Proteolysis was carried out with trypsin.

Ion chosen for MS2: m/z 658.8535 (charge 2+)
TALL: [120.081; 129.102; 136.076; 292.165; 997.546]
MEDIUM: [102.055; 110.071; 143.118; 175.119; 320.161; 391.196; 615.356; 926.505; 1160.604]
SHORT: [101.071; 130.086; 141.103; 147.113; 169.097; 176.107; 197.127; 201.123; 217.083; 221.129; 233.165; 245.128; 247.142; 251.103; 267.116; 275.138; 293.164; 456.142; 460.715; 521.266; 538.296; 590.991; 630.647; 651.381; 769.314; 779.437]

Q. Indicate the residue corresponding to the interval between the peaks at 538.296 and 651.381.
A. With a residue mass of 113.084, leucine or isoleucine (L/I) matches the gap of 113.085.

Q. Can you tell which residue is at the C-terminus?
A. Arginine, R.

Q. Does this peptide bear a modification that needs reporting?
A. Yes, modified as follows: carbamidomethylation on the N-terminus.

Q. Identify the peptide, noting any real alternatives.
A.
1. [+57.0215]-VYAFQISYLR: 85%

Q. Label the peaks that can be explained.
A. 129.102 (a1); 120.081 (F immonium); 292.165 (a2); 997.546 (y8); 136.076 (Y immonium); 926.505 (y7); 175.119 (y1); 320.161 (b2); 1160.604 (y9); 391.196 (b3); 101.071 (Q immonium); 651.381 (y5); 251.103 (int(SY)); 293.164 (a2 isotope); 538.296 (y4); 201.123 (int(IS)); 521.266 (y4-NH3)

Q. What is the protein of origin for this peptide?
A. Outer membrane protein (C2842_07645, A0AAC8SBK7, Helicobacter pylori), residues 237 to 246; it is shared, with other genes numbering 34.